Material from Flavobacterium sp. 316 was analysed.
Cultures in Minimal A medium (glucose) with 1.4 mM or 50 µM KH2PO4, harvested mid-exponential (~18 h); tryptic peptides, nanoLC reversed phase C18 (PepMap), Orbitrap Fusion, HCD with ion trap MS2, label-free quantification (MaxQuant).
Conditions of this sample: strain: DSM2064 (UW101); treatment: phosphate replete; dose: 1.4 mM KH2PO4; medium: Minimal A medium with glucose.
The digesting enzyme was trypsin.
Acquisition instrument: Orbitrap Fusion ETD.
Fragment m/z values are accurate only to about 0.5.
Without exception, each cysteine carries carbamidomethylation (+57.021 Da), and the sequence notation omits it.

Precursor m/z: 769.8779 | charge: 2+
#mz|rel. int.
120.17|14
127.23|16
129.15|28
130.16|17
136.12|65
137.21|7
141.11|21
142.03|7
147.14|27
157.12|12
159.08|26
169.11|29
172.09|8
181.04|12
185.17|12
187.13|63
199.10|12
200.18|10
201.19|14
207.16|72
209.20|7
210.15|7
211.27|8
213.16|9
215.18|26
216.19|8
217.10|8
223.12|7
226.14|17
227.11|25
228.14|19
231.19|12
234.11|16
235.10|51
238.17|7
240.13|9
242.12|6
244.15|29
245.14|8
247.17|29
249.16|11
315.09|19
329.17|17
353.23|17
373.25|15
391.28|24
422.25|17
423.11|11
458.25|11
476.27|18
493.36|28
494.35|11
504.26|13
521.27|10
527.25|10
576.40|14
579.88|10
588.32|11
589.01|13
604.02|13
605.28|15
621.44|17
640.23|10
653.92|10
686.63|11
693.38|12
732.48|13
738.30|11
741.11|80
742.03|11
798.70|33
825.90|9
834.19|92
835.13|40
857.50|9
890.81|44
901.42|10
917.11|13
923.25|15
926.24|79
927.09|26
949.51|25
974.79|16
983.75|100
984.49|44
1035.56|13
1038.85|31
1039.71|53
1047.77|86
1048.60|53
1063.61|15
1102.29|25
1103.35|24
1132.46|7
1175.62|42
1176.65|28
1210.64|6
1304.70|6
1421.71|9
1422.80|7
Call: AYEPENTLQAFQK
Assignment confidence: confident
Mass error: -0.0 ppm
Share of listed intensity explained: 21%
Bond coverage: 7 of 12
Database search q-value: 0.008
Order taken from the database: A1-Y2, P4-E5, N6-L8, F11-Q12
Peak labels: 207.16 -> a2, 136.12 -> Y immonium, 235.10 -> b2, 1175.62 -> y10, 493.36 -> y4, 1176.65 -> y10 M+1, 129.15 -> y1-H2O, 147.14 -> y1, 949.51 -> y8, 476.27 -> y4-NH3, 621.44 -> y5, 422.25 -> y3, 120.17 -> F immonium, 588.32 -> y10++, 494.35 -> y4 M+1, 901.42 -> b8-NH3, 1304.70 -> y11